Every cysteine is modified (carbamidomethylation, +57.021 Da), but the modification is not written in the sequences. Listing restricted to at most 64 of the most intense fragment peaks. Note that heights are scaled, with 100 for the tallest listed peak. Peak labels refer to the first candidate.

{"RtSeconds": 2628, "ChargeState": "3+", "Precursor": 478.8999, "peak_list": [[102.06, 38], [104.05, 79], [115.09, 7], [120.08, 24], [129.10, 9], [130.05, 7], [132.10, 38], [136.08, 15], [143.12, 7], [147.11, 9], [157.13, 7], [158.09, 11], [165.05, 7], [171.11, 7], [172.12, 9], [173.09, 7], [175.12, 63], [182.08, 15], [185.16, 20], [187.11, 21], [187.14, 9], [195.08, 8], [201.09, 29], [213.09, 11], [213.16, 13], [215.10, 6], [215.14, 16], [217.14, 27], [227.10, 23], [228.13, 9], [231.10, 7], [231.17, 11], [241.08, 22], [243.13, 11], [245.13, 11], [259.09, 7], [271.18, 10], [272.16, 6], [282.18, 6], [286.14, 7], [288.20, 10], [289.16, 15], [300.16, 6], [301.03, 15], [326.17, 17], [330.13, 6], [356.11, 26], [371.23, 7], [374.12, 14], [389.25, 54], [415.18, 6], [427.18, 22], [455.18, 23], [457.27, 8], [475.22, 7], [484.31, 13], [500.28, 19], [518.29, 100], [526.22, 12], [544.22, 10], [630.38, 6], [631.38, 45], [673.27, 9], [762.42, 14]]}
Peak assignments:
175.12: y1 +R
288.20: y2 +L
389.25: y3 +T
518.29: y4 +E
631.38: y5 +L
762.42: y6 +M
259.09: b2 +EE
374.12: b3 +D
544.22: b5 +VA
673.27: b6 +E
158.09: y1-NH3
271.18: y2-NH3
500.28: y4-H2O
241.08: b2-H2O
356.11: b3-H2O
455.18: b4-H2O
526.22: b5-H2O
102.06: a1
231.10: a2
143.12: int(VA-CO)
171.11: int(VA)
173.09: int(AE-CO)
187.11: int(DV-CO)
187.14: int(TL-CO)
201.09: int(AE)
215.10: int(DV)
215.14: int(TL)
217.14: int(ML-CO)
243.13: int(LE)
245.13: int(ML)
286.14: int(DVA)
300.16: int(VAE)
415.18: int(EDVA)
457.27: int(LETL)
475.22: int(MLET)
104.05: imm. M
Proposed sequence: EEDVAEMLETLR, probability 0.99
Modifications: none
Formula: C59H99N15O24S
Intensity explained: 68%
Protein: Trigger factor (tig, A0A191W2Z4)
Protein positions: 134-145
Observed mass: 1433.678 Da

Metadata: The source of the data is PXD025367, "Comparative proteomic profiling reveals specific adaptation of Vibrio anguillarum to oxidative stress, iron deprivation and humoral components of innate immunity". Sampled organism(s): Vibrio anguillarum. The protease used was trypsin. Precursors were fragmented using HCD; instrument: Q Exactive.